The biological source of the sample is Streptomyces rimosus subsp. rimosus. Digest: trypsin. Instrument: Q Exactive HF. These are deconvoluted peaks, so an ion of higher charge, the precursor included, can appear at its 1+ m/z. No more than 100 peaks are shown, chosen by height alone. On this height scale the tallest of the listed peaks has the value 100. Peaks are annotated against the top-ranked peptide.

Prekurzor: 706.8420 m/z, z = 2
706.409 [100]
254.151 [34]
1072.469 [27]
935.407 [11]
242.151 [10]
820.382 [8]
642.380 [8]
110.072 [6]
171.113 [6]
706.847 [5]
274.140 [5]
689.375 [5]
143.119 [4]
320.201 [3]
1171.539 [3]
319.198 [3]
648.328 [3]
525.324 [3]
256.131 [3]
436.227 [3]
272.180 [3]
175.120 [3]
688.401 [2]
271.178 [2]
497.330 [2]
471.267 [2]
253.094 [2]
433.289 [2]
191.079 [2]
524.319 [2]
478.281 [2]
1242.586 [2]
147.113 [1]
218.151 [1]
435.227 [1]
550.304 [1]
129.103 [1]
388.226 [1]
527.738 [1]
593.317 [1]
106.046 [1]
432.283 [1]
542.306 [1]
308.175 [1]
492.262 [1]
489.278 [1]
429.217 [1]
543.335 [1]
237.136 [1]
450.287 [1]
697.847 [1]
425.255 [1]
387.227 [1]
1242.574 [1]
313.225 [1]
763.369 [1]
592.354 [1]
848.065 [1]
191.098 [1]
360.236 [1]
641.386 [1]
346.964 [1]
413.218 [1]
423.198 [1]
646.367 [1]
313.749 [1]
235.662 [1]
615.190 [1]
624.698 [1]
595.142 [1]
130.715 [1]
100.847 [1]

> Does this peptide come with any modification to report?
No, there is none to report.

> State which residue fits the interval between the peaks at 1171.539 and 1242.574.
The gap is 71.035, which matches alanine (A), residue mass 71.037.

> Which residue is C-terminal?
The residue is arginine (R).

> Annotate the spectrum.
175.12  y1 +R
648.33  y6
820.38  y8 +GD
935.41  y9 +D
1072.47  y10 +H
1171.54  y11 +V
1242.57  y12 +A
171.11  b2 +AV
242.15  b3 +A
478.28  b5 +VH
527.74  y10-H2O(2+)
143.12  a2
450.29  a5
706.85  p(2+)
237.14  internal-VH
253.09  internal-HD
256.13  internal-TTA-H2O
274.14  internal-TTA
308.18  internal-AVH
423.20  internal-AVHD
110.07  Imm-H

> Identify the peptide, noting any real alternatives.
AVAVHDGDTTAAER
Probability: 99%

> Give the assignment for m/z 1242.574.
m/z 1242.574 = y12; the last 12 residues (AVHDGDTTAAER), charge 1+.

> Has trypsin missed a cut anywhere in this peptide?
No.

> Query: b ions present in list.
b2, b3 and b5.

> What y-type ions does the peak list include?
y1, y6, y8, y9, y10, y11 and y12.